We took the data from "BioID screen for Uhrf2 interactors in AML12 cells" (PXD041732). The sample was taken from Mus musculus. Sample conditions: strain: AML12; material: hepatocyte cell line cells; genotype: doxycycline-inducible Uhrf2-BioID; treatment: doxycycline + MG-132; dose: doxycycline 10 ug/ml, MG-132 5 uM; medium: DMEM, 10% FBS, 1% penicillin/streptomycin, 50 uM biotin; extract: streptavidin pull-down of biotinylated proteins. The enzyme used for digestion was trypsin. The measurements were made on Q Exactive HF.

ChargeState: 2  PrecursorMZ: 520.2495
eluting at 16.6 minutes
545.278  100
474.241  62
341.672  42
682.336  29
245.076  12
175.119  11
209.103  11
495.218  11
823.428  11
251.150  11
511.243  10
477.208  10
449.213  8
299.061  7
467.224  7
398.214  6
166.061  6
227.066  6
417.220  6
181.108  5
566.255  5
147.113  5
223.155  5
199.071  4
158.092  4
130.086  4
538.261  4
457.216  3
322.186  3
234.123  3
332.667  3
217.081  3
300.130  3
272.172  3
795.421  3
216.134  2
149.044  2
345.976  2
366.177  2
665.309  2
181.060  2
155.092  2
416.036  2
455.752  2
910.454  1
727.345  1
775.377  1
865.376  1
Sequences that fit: {"EDIHAGGGGAR": "firm"}
PTMs: none
Precursor mass error: +0.2 ppm
Matched intensity: 84%
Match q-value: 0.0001
Protein match: Heterogeneous nuclear ribonucleoprotein A0 (Hnrnpa0, Q9CX86)
Measured neutral mass: 1038.484 Da
Fragment annotation:
545.278  100 = y7
474.241  62 = y6
341.672  42 = y8^2
682.336  29 = y8
245.076  12 = b2
175.119  11 = y1
209.103  11 = HA internal
495.218  11 = b4
823.428  11 = ?
251.150  11 = IH internal
511.243  10 = precursor-H2O^2
477.208  10 = b4-H2O
449.213  8 = ?
299.061  7 = ?
467.224  7 = a4
398.214  6 = y9^2
166.061  6 = ?
227.066  6 = b2-H2O
417.220  6 = y5
181.108  5 = HA-CO internal
566.255  5 = b5
147.113  5 = ?
223.155  5 = IH-CO internal
199.071  4 = ?
158.092  4 = y1-NH3
130.086  4 = ?
538.261  4 = a5
457.216  3 = y6-NH3
322.186  3 = IHA internal
234.123  3 = ?
332.667  3 = ?
217.081  3 = a2
300.130  3 = ?
272.172  3 = ?
795.421  3 = y9
216.134  2 = ?
149.044  2 = ?
345.976  2 = ?
366.177  2 = DIH internal
665.309  2 = y8-NH3
181.060  2 = ?
155.092  2 = ?
416.036  2 = ?
455.752  2 = ?
910.454  1 = y10
727.345  1 = ?
775.377  1 = ?
865.376  1 = b10